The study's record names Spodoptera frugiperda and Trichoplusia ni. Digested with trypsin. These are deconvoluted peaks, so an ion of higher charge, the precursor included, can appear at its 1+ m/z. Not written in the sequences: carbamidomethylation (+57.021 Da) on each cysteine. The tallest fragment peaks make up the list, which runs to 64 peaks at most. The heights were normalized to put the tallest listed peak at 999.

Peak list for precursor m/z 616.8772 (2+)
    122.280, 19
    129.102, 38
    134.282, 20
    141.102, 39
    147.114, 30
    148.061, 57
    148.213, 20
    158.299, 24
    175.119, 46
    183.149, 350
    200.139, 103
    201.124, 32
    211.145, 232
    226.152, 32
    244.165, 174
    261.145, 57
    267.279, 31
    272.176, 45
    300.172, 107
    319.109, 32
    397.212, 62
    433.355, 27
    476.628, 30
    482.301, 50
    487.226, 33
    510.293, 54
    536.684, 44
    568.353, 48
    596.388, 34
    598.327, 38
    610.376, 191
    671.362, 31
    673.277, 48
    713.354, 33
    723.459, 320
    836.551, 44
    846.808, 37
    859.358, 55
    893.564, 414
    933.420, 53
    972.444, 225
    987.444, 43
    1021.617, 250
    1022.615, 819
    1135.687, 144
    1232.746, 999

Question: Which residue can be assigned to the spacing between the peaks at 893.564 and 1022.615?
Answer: A residue mass of 129.043, that of glutamate (E), matches the observed gap of 129.051.

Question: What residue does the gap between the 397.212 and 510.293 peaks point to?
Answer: The gap equals 113.081 and corresponds to leucine or isoleucine (L/I), which has a residue mass of 113.084.

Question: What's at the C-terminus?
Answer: Arginine, i.e. R.

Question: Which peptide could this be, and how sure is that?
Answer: PLEGLLVAHKR (99%)

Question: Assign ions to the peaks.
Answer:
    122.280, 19 unassigned
    129.102, 38 unassigned
    134.282, 20 unassigned
    141.102, 39 unassigned
    147.114, 30 unassigned
    148.061, 57 unassigned
    148.213, 20 unassigned
    158.299, 24 unassigned
    175.119, 46 y1
    183.149, 350 a2
    200.139, 103 unassigned
    201.124, 32 unassigned
    211.145, 232 b2
    226.152, 32 unassigned
    244.165, 174 unassigned
    261.145, 57 unassigned
    267.279, 31 unassigned
    272.176, 45 unassigned
    300.172, 107 unassigned
    319.109, 32 unassigned
    397.212, 62 b4
    433.355, 27 unassigned
    476.628, 30 unassigned
    482.301, 50 a5
    487.226, 33 unassigned
    510.293, 54 b5
    536.684, 44 unassigned
    568.353, 48 y10++
    596.388, 34 unassigned
    598.327, 38 unassigned
    610.376, 191 y5
    671.362, 31 unassigned
    673.277, 48 unassigned
    713.354, 33 unassigned
    723.459, 320 y6
    836.551, 44 y7
    846.808, 37 unassigned
    859.358, 55 unassigned
    893.564, 414 y8
    933.420, 53 unassigned
    972.444, 225 unassigned
    987.444, 43 unassigned
    1021.617, 250 unassigned
    1022.615, 819 y9
    1135.687, 144 y10
    1232.746, 999 prec

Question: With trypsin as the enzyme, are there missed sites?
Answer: n = 1; after K10.